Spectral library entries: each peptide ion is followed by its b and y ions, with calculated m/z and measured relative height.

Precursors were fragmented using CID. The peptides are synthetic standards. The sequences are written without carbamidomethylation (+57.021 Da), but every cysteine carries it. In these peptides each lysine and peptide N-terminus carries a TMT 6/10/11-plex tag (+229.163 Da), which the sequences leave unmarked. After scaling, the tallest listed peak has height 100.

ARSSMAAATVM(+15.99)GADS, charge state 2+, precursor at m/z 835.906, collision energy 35
452.747: I = 2 (b7^2)
457.308: I = 1 (b2)
488.266: I = 3 (b8^2)
496.171: I = 4 (y5)
538.790: I = 9 (b9^2)
544.340: I = 9 (b3)
588.324: I = 12 (b10^2)
595.239: I = 2 (y6)
631.372: I = 2 (b4)
661.842: I = 19 (b11^2)
685.806: I = 1 (y14^2)
690.352: I = 16 (b12^2)
696.287: I = 2 (y7)
725.871: I = 21 (b13^2)
762.413: I = 4 (b5)
767.324: I = 1 (y8)
783.384: I = 100 (b14^2)
904.487: I = 8 (b7)
975.524: I = 12 (b8)
1076.572: I = 7 (b9)
1175.640: I = 16 (b10)
1322.676: I = 1 (b11)

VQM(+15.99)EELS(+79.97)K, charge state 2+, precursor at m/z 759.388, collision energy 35
329.239: I = 26 (b1)
376.276: I = 100 (y1)
393.204: I = 3 (y4^2)
457.297: I = 21 (b2)
531.243: I = 15 (y6^2)
543.274: I = 20 (y2)
595.272: I = 6 (y7^2)
604.333: I = 17 (b3)
656.358: I = 27 (y3)
733.375: I = 38 (b4)
785.401: I = 3 (y4)
862.418: I = 51 (b5)
914.443: I = 6 (y5)
975.502: I = 32 (b6)
1061.479: I = 10 (y6)
1142.500: I = 5 (b7)
1189.537: I = 2 (y7)

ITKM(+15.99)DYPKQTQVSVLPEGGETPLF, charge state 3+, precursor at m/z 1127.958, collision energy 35
376.223: I = 4 (y3)
477.271: I = 2 (y4)
532.315: I = 8 (b5^2)
720.356: I = 2 (y7)
841.002: I = 1 (b8^2)
905.031: I = 3 (b9^2)
946.452: I = 24 (y9)
948.595: I = 4 (b4)
955.555: I = 2 (b10^2)
1019.584: I = 7 (b11^2)
1059.536: I = 10 (y10)
1063.622: I = 10 (b5)
1069.118: I = 17 (b12^2)
1112.634: I = 2 (b13^2)
1162.169: I = 30 (b14^2)
1218.711: I = 100 (b15^2)
1226.686: I = 2 (b6)
1245.636: I = 2 (y12)
1331.758: I = 11 (b17^2)
1360.269: I = 2 (b18^2)
1388.780: I = 4 (b19^2)
1453.301: I = 13 (b20^2)
1472.763: I = 3 (y14)
1503.825: I = 40 (b21^2)

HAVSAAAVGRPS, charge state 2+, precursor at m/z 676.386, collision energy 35
203.103: I = 3 (y2)
359.204: I = 1 (y3)
367.229: I = 27 (b1)
383.724: I = 15 (b6^2)
416.225: I = 6 (y4)
419.243: I = 9 (b7^2)
438.266: I = 28 (b2)
468.777: I = 3 (b8^2)
497.288: I = 1 (b9^2)
515.294: I = 7 (y5)
537.335: I = 25 (b3)
575.338: I = 100 (b10^2)
586.331: I = 10 (y6)
623.865: I = 15 (b11^2)
624.367: I = 16 (b4)
657.368: I = 10 (y7)
695.404: I = 7 (b5)
728.405: I = 11 (y8)
766.441: I = 13 (b6)
815.437: I = 42 (y9)
837.478: I = 19 (b7)
914.505: I = 36 (y10)
936.546: I = 14 (b8)
985.543: I = 54 (y11)
993.568: I = 5 (b9)
1149.669: I = 1 (b10)

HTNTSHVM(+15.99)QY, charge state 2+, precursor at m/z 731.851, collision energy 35
310.140: I = 2 (y2)
367.229: I = 2 (b1)
385.703: I = 2 (b5^2)
441.195: I = 5 (y7^2)
454.233: I = 16 (b6^2)
457.175: I = 23 (y3)
468.277: I = 7 (b2)
498.216: I = 2 (y8^2)
503.767: I = 20 (b7^2)
556.244: I = 14 (y4)
577.285: I = 70 (b8^2)
582.320: I = 5 (b3)
641.314: I = 100 (b9^2)
683.367: I = 14 (b4)
693.302: I = 16 (y5)
770.399: I = 23 (b5)
780.334: I = 7 (y6)
881.382: I = 5 (y7)
907.458: I = 30 (b6)
995.425: I = 5 (y8)
1006.527: I = 59 (b7)
1096.473: I = 7 (y9)
1153.562: I = 7 (b8)

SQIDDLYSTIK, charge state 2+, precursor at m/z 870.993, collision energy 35
317.202: I = 6 (b1)
376.276: I = 40 (y1)
445.261: I = 13 (b2)
489.360: I = 10 (y2)
534.811: I = 2 (y7^2)
558.345: I = 11 (b3)
590.407: I = 15 (y3)
673.372: I = 63 (b4)
677.440: I = 21 (y4)
788.399: I = 100 (b5)
840.503: I = 29 (y5)
901.483: I = 16 (b6)
953.587: I = 81 (y6)
1064.546: I = 19 (b7)
1068.614: I = 53 (y7)
1151.578: I = 9 (b8)
1183.641: I = 20 (y8)
1252.626: I = 7 (b9)
1296.725: I = 15 (y9)
1365.710: I = 13 (b10)
1424.783: I = 3 (y10)

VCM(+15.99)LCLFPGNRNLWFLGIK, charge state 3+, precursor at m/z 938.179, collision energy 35
376.276: I = 25 (y1)
546.381: I = 25 (y3)
806.534: I = 25 (y5)
822.483: I = 75 (y12^2)
896.017: I = 100 (y13^2)
910.962: I = 100 (b13^2)
1105.697: I = 25 (y7)

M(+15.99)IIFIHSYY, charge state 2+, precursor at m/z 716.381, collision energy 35
345.145: I = 1 (y2)
377.206: I = 2 (b1)
432.177: I = 3 (y3)
490.290: I = 3 (b2)
500.796: I = 73 (b6^2)
544.312: I = 100 (b7^2)
569.235: I = 24 (y4)
603.374: I = 26 (b3)
625.844: I = 22 (b8^2)
682.320: I = 4 (y5)
750.442: I = 26 (b4)
829.388: I = 4 (y6)
863.526: I = 76 (b5)
942.472: I = 1 (y7)
1000.585: I = 14 (b6)
1087.617: I = 2 (b7)

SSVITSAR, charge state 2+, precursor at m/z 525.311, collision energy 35
175.119: I = 28 (y1)
217.622: I = 1 (y4^2)
246.156: I = 5 (y2)
274.164: I = 17 (y5^2)
317.202: I = 12 (b1)
323.698: I = 1 (y6^2)
333.188: I = 5 (y3)
367.214: I = 3 (y7^2)
404.234: I = 12 (b2)
434.236: I = 13 (y4)
503.303: I = 100 (b3)
547.320: I = 14 (y5)
616.387: I = 59 (b4)
646.388: I = 14 (y6)
717.434: I = 29 (b5)
733.420: I = 21 (y7)
804.466: I = 22 (b6)
875.504: I = 26 (b7)

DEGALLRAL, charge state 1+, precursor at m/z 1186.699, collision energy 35
474.240: I = 1 (b2)
531.261: I = 1 (b3)
602.298: I = 4 (b4)
713.467: I = 26 (y7)
715.382: I = 7 (b5)
828.466: I = 7 (b6)
842.509: I = 100 (y8)
984.568: I = 10 (b7)
1055.605: I = 5 (b8)

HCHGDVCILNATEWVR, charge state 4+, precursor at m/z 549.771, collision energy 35
175.119: I = 4 (y1)
230.637: I = 4 (y3^2)
274.187: I = 4 (y2)
295.158: I = 1 (y4^2)
332.663: I = 3 (b3^2)
361.174: I = 1 (b4^2)
365.827: I = 5 (b7^3)
367.229: I = 1 (b1)
381.201: I = 4 (y6^2)
403.522: I = 18 (b8^3)
418.687: I = 4 (b5^2)
438.222: I = 16 (y7^2)
441.216: I = 46 (b9^3)
460.267: I = 24 (y3)
468.221: I = 9 (b6^2)
494.764: I = 8 (y8^2)
502.910: I = 100 (b11^3)
536.592: I = 15 (b12^3)
557.275: I = 1 (y14^3)
579.606: I = 9 (b13^3)
589.309: I = 27 (y4)
604.779: I = 73 (b8^2)
610.619: I = 1 (y15^3)
631.322: I = 2 (y10^2)
641.633: I = 10 (b14^3)
661.321: I = 25 (b9^2)
664.319: I = 2 (b3)
674.656: I = 27 (b15^3)
680.856: I = 13 (y11^2)
690.357: I = 28 (y5)
718.342: I = 24 (b10^2)
753.861: I = 17 (b11^2)
761.394: I = 11 (y6)
804.385: I = 4 (b12^2)
868.906: I = 3 (b13^2)
875.437: I = 25 (y7)